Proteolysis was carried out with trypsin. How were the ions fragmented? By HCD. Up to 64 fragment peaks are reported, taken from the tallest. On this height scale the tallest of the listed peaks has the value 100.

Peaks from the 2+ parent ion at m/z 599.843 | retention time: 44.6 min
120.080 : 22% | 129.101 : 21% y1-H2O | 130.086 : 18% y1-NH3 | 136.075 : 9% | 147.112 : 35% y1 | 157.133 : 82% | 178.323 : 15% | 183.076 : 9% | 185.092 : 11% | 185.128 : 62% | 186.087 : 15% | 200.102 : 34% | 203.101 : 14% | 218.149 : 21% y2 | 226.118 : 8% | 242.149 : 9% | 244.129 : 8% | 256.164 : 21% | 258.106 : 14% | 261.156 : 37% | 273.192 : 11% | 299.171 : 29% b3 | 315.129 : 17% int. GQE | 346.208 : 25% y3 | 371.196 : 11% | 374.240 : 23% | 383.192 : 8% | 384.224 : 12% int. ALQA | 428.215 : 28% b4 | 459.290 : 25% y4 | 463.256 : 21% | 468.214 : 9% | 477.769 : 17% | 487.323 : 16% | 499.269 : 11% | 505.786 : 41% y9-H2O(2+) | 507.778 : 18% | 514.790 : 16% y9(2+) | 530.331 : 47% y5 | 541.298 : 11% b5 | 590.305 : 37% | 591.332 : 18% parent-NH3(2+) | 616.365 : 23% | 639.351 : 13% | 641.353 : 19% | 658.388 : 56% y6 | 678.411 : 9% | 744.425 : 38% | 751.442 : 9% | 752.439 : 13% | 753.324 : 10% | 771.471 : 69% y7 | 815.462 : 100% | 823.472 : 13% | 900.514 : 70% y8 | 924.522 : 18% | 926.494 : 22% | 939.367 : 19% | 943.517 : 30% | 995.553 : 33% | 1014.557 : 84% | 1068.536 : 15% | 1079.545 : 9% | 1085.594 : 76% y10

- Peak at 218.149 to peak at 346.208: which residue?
  A residue mass of 128.059, that of glutamine (Q), matches the observed gap of 128.059.

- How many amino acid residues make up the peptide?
  The peptide is 11 residues long.

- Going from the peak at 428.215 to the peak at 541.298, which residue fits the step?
  The difference is 113.083, which corresponds to leucine or isoleucine (L/I), residue mass 113.084.

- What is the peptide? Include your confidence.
  IGQELQALQAK, secure, 99%

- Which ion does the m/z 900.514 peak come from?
  It is y8 at m/z 900.514: the last 8 residues (ELQALQAK), charge 1+.

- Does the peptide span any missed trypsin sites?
  None were missed.

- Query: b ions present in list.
  b3, b4 and b5.